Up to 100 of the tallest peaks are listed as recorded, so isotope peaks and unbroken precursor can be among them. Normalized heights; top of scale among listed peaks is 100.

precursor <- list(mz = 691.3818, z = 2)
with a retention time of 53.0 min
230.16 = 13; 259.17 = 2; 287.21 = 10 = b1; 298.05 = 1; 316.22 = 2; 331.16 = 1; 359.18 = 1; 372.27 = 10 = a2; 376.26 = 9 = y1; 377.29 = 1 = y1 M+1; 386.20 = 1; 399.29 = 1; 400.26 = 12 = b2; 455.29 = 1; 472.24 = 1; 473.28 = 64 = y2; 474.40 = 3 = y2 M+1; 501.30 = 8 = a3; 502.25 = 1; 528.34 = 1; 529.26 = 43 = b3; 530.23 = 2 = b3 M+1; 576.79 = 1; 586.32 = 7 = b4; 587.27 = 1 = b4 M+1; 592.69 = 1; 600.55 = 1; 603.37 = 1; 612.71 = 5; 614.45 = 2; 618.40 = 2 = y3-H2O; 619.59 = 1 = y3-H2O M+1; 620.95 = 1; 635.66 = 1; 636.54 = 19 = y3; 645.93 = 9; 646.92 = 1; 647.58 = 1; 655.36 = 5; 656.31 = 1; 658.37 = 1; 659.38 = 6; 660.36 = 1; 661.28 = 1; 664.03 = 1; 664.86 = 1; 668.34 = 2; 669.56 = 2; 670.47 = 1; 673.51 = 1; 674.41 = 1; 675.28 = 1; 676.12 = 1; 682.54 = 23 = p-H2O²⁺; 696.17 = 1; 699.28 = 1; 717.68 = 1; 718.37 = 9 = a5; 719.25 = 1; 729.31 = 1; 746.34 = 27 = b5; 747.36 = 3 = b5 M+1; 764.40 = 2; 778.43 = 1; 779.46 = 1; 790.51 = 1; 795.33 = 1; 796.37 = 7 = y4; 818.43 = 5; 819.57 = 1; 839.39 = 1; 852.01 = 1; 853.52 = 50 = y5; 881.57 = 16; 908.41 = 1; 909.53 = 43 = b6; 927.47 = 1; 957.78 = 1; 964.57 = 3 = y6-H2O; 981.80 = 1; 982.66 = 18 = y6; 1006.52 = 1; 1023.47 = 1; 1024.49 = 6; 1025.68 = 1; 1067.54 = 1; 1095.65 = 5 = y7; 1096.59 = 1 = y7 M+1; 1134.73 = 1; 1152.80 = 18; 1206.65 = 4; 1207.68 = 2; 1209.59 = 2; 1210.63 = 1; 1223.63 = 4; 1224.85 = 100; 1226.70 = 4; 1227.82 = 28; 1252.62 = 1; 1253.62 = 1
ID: [TMT6plex]-GLEGC[Carbamidomethyl]YPK[TMT6plex]
ID confidence: 0.99
Formula: C56[13C]8H102N12[15N]2O17S; Cleavages seen: 7 of 7; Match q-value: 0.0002; Precursor neutral mass: 1380.749 Da; Residues whose order the peaks leave open: none

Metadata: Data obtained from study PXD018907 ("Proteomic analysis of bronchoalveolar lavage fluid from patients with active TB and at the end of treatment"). Material from Homo sapiens was analysed. BALF supernatant filtered, concentrated, albumin/IgG depleted, acetone precipitated, FASP trypsin digestion, TMT 10-plex labelling, pooled, C18 StageTip high-pH fractionation (10 fractions); nanoLC C18, Orbitrap Fusion Lumos, positive DDA SPS-MS3. Sample conditions: material: bronchoalveolar lavage fluid supernatant; mixed groups: active TB pretreatment and end of treatment in one TMT set; extract: albumin and IgG depleted, C18 StageTip fractionated peptides; fraction: fraction 3. The digesting enzyme was trypsin. Acquisition details: instrument Orbitrap Fusion Lumos, fragmentation CID. Low-resolution MS/MS; allow 0.5 m/z on fragment masses.